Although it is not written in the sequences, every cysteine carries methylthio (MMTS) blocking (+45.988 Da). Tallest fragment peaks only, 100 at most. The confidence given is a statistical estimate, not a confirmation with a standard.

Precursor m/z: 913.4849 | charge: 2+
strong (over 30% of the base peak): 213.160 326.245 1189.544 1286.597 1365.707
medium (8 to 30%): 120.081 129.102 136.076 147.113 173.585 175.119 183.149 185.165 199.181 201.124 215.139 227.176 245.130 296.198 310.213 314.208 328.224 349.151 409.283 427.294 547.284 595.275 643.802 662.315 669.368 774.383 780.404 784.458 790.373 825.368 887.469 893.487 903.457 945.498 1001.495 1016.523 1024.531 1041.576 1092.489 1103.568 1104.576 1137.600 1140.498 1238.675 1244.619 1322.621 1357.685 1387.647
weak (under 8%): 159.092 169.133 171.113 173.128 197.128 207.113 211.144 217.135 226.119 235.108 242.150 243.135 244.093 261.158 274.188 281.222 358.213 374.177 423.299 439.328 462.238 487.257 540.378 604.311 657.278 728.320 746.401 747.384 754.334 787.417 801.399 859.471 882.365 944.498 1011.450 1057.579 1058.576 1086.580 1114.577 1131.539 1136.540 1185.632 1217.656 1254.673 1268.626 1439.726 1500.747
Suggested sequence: VILITPPPLCEAAWEK
Confidence in the match: high
Lower-ranked matches: none
Elemental formula: C85H136N18O22S2
Explained intensity: 35%
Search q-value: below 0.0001
Protein match: Isoamyl acetate-hydrolyzing esterase 1 homolog (Iah1, Q9DB29)
Organism: Mus musculus
Precursor neutral mass: 1824.955 Da
Stretches of unproven order: V1-I2, P8-E11, W14-E15
Fragment matches: 129.102 = y1-H2O, 147.113 = y1, 159.092 = imm W, 185.165 = a2, 213.160 = b2, 310.213 = int LIT-H2O, 326.245 = b3, 328.224 = int LIT, 439.328 = b4, 462.238 = y3, 540.378 = b5, 595.275 = y10 2+, 604.311 = y5, 643.802 = y11 2+, 657.278 = int PPLCEA, 1092.489 = y9, 1189.544 = y10, 1286.597 = y11, 1387.647 = y12

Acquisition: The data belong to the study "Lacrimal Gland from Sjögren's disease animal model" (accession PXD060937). Organism of origin: Mus musculus. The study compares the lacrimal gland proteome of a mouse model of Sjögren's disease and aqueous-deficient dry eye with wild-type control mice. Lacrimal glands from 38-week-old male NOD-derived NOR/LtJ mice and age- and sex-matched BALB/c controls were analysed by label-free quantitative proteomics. Conditions of this sample: material: lacrimal gland; strain: NOR/LtJ (NOD-derived); health: Sjögren's disease model (dry eye); time: 38 weeks of age; extract: urea lysate, S-Trap tryptic digest. The sample was digested using trypsin. For these measurements the instrument was Orbitrap Fusion ETD and fragmentation was done by HCD.